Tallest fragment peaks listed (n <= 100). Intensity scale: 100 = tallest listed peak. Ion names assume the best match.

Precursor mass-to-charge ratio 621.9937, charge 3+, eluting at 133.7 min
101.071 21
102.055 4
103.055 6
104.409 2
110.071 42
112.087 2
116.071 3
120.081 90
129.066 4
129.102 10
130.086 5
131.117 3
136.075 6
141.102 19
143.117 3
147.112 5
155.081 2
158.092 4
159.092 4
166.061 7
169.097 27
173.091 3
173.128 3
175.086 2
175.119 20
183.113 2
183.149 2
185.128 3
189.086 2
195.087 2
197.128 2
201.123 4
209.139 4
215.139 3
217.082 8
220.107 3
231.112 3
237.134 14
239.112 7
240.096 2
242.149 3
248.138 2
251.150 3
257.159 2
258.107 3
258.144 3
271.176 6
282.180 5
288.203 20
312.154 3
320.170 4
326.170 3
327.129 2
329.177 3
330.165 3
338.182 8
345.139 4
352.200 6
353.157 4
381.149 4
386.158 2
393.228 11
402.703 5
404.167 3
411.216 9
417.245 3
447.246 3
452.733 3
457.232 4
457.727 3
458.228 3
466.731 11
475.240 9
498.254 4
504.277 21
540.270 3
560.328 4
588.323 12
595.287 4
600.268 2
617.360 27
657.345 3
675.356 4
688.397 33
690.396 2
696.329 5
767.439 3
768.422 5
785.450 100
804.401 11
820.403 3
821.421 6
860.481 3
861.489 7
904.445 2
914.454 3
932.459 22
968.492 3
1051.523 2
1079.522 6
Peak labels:
  175.119 y1
  288.203 y2
  417.245 y3
  504.277 y4
  617.360 y5
  688.397 y6
  785.450 y7
  393.228 y7++
  237.134 b2
  338.182 b3
  475.240 b4
  588.323 b5
  675.356 b6
  804.401 b7
  402.703 b7++
  932.459 b8
  466.731 b8++
  1079.522 b9
  540.270 b9++
  158.092 y1-NH3
  271.176 y2-NH3
  767.439 y7-H2O
  768.422 y7-NH3
  320.170 b3-H2O
  457.232 b4-H2O
  657.345 b6-H2O
  329.177 b6-H2O++
  914.454 b8-H2O
  457.727 b8-H2O++
  209.139 a2
  447.246 a4
  560.328 a5
  1051.523 a9
  141.102 internal PA-CO
  169.097 internal PA
  173.128 internal LS-CO
  183.113 internal LS-H2O
  185.128 internal AI
  189.086 internal SE-CO
  201.123 internal LS
  217.082 internal SE
  239.112 internal HT
  240.096 internal EQ-H2O
  251.150 internal HL
  258.107 internal EQ
  282.180 internal PAI
  312.154 internal LSE-H2O
  327.129 internal SEQ-H2O
  330.165 internal LSE
  345.139 internal SEQ
  352.200 internal THL
  458.228 internal LSEQ
  498.254 internal PAISE
  101.071 imm Q
  102.055 imm E
  110.071 imm H
  112.087 imm R-NH3
  120.081 imm F
Plausible peptides:
#1 VHTHLSEQFPAISELR (99%)
Theoretical neutral mass: 1862.9639 Da
Source protein: Transferase (BB3164, A0A0H3LQH5)
Residues: 113-128
Taxon: Bordetella bronchiseptica
Neutral mass: 1862.959 Da

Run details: Source species: Bordetella bronchiseptica. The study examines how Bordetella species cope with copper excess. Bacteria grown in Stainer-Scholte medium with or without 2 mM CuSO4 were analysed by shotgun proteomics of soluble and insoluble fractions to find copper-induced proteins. Sample conditions: material: cells; medium: Stainer-Scholte medium. Protein cleavage by trypsin. For these measurements the instrument was Q Exactive.